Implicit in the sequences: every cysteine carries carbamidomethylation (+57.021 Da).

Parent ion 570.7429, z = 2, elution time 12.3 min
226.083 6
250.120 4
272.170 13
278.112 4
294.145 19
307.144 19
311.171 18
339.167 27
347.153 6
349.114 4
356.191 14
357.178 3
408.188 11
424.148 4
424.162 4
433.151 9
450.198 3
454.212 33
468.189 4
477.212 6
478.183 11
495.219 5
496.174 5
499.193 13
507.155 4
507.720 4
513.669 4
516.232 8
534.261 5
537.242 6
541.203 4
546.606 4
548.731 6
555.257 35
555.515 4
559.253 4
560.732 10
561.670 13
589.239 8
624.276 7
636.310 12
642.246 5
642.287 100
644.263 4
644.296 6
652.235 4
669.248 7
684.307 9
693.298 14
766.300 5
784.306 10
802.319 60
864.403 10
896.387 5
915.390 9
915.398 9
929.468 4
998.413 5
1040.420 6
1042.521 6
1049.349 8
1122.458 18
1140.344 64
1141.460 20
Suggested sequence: (pyro)-ENLCSTFCK
Est. probability: 0.75
Other possibilities: n/a
Observed mass: 1139.471 Da
Ions assigned:
226.083 b2
307.144 y2
311.171 a3
339.167 b3
349.114 int. CST
454.212 y3
499.193 b4
537.242 y4-H2O
555.257 y4
624.276 y5-H2O
642.287 y5
784.306 y6-H2O
802.319 y6
915.398 y7

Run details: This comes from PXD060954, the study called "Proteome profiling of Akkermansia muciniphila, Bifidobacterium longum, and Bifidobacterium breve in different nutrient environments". In terms of species, the sample is from Akkermansia muciniphila ATCC BAA-835. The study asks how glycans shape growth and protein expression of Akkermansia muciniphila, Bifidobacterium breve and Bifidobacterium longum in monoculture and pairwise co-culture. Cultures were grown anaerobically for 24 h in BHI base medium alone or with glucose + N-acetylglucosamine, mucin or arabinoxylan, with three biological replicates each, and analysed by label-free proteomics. Sample conditions: strain: ATCC BAA-835; treatment: monoculture; medium: BHI base medium; material: cell pellet; time: 24 h. Digestion: trypsin. Instrument: timsTOF Pro.